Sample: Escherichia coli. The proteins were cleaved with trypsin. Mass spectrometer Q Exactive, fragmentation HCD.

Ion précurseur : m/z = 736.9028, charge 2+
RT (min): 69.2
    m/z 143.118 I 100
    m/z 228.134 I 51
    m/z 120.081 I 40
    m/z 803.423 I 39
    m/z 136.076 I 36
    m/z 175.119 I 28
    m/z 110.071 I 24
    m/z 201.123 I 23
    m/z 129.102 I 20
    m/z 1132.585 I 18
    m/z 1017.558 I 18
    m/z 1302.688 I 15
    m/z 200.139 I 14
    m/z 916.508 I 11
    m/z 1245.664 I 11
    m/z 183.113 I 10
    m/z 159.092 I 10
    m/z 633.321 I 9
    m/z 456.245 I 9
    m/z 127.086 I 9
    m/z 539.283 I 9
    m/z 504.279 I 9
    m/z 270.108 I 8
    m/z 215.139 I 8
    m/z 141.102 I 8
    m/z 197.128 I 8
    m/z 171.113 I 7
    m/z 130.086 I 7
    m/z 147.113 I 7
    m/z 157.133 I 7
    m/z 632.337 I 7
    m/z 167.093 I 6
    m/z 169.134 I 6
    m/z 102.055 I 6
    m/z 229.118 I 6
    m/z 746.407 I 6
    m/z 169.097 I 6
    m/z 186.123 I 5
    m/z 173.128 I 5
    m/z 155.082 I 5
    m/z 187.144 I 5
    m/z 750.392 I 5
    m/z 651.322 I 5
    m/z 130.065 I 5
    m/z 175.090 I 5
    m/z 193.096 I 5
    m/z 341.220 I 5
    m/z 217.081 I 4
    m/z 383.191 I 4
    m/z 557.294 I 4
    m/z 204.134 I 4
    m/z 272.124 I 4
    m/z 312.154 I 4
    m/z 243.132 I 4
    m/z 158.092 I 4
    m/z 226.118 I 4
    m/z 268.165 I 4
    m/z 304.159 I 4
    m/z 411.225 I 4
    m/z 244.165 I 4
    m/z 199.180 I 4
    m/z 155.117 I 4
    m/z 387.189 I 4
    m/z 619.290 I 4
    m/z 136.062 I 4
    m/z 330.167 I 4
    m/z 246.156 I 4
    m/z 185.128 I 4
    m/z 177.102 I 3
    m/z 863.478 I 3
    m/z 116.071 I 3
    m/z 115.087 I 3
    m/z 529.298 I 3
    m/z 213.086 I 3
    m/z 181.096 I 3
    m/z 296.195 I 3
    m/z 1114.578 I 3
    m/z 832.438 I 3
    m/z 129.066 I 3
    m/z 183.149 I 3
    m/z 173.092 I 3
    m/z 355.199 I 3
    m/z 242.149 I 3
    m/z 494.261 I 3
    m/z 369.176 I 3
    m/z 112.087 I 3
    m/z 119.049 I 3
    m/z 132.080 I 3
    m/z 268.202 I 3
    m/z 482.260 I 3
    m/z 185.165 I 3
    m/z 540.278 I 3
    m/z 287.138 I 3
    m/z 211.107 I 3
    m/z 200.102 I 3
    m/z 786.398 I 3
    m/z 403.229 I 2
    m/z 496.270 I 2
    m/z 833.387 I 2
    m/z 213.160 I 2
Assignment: (cam)-LGLDTLGIETVER
ID confidence: 0.85
Elemental formula: C63H109N17O23
Monoisotopic mass: 1471.7882 Da
Intensity explained: 57%
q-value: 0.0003
Ion assignments:
102.055 Imm-E
112.087 Imm-R-NH3
143.118 a1
158.092 y1-NH3
171.113 b1
173.128 internal TV-CO
175.119 y1
183.113 internal TV-H2O
187.144 internal TL-CO
197.128 internal TL-H2O
200.139 a2
201.123 internal TV
215.139 internal TL
217.081 internal DT
228.134 b2
229.118 internal LD
243.132 internal IE
287.138 y2-NH3
304.159 y2
312.154 internal LDT-H2O
330.167 internal LDT
341.220 b3
387.189 internal GLDT
403.229 y3
456.245 b4
504.279 y4
529.298 a5
539.283 b5-H2O
557.294 b5
633.321 y5
746.407 y6
786.398 y7-NH3
803.423 y7
916.508 y8
1017.558 y9
1114.578 y10-H2O
1132.585 y10
1245.664 y11
1302.688 y12